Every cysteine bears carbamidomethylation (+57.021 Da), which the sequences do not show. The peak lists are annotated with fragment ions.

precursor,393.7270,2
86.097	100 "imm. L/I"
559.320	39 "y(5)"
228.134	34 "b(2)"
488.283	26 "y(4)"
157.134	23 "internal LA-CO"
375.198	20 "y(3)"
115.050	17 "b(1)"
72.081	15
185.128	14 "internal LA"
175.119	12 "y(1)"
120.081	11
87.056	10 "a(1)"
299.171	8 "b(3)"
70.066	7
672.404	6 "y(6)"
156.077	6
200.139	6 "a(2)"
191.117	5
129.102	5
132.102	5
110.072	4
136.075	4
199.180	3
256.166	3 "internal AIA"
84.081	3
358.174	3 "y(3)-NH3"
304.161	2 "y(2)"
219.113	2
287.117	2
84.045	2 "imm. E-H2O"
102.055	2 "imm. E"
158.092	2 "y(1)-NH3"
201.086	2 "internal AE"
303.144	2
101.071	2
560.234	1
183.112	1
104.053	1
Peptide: [+43.0058]-ALAIAER (85%)
PTMs: carbamylation on the N-terminus | Elemental formula: C33H59N11O11 | Explained intensity: 81% | Protein match: Beta-hexosaminidase (NEMVEDRAFT_v1g237718, A7RET7) | Position in protein: 490-496

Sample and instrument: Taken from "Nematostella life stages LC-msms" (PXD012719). Sample origin: Nematostella vectensis. For digestion, trypsin was used. The spectra were recorded on Q Exactive. Multiply charged fragments may be listed at their singly charged m/z, since the data were charge-deconvoluted.